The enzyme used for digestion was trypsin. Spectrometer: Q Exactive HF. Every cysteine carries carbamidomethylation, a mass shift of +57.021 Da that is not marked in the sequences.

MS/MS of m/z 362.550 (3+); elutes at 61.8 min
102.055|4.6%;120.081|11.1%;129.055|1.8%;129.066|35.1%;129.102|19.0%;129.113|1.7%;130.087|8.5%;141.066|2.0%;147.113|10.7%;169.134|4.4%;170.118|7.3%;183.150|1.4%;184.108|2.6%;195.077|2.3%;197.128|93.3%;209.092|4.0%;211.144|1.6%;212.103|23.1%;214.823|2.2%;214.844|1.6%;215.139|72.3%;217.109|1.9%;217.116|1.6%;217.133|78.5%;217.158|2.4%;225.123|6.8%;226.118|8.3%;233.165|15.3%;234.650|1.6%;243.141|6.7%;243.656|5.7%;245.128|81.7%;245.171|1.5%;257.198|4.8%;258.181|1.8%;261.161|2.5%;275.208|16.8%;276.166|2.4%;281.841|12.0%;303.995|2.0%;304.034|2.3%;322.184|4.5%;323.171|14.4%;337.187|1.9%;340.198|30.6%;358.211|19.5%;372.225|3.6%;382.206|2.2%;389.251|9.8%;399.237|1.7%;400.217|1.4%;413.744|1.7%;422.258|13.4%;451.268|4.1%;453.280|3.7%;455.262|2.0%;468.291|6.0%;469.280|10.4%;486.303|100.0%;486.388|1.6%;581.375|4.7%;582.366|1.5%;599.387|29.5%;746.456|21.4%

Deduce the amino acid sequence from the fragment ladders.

The neutral mass calculated from the precursor m/z 362.550 and charge 3+ is 1084.628 Da.

Beginning at water plus a proton (19.018), read the y ions from the C-terminus:
y1 147.113: +128.095 = K
y2 275.208: +128.095 = K
y3 389.251: +114.043 = N
y4 486.303: +97.052 = P
y5 599.387: +113.084 = L/I
y6 746.456: +147.069 = F
MH+ - last y ion: 339.18 = a gap of unknown composition

Sequence with mass gaps: [339.18 Da]FLPNKK. L = Leu or Ile.

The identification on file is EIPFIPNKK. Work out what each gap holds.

EIP weighs 339.179, for the gap of 339.18.
Peptide mass: 1084.628 Da (calculated).

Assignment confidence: high
Peak annotations:
  102.06 a(1)
  120.08 Imm-F
  129.10 y(1)-H2O
  130.09 y(1)-NH3
  147.11 y(1)
  215.14 a(2)
  225.12 b(2)-H2O
  243.66 y(4)++
  257.20 y(2)-H2O
  258.18 y(2)-NH3
  275.21 y(2)
  281.84 y(7)+++
  340.20 PNK internal
  358.21 IPF internal
  372.23 y(3)-NH3
  389.25 y(3)
  413.74 y(7)-NH3++
  422.26 y(7)++
  453.28 IPNK internal
  455.26 PFIP internal
  468.29 y(4)-H2O
  469.28 y(4)-NH3
  486.30 y(4)
  582.37 y(5)-NH3
  599.39 y(5)
  746.46 y(6)